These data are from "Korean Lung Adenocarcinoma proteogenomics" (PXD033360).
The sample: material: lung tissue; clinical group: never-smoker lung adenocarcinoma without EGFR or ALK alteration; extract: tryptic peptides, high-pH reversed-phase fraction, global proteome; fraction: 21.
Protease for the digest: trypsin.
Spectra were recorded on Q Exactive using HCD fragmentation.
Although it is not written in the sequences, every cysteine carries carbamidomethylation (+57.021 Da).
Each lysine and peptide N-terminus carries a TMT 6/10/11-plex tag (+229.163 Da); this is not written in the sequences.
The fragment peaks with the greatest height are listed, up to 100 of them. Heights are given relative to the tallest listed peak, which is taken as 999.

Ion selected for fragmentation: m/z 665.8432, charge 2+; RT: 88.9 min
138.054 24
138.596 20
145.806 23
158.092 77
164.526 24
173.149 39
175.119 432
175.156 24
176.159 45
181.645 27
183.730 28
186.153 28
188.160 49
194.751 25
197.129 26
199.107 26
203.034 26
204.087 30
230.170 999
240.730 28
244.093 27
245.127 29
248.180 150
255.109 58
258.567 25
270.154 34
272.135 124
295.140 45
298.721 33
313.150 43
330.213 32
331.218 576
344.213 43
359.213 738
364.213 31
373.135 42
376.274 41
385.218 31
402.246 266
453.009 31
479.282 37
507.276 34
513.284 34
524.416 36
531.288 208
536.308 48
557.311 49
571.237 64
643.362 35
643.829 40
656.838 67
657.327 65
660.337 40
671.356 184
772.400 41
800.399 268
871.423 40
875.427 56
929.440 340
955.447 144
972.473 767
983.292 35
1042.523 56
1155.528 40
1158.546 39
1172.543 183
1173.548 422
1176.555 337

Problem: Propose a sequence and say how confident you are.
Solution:
1. EPTNEELNR [firm]

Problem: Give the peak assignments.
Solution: 175.12 y1 | 402.25 y3 | 531.29 y4 | 660.34 y5 | 875.43 y7 | 972.47 y8 | 359.21 b1 | 557.31 b3 | 671.36 b4 | 800.40 b5 | 929.44 b6 | 1042.52 b7 | 158.09 y1-17 | 272.14 y2-17 | 385.22 y3-17 | 955.45 y8-17 | 331.22 a1 | 643.36 a4 | 772.40 a5 | 656.84 precursor-18(2+) | 657.33 precursor-17(2+) | 199.11 int. PT | 244.09 int. NE | 295.14 int. PTN-18 | 313.15 int. PTN | 373.14 int. NEE | 571.24 int. PTNEE | 230.17 cleaved tag

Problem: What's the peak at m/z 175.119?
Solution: Ion y1 is the peak at m/z 175.119: the last residue (R), charge 1+.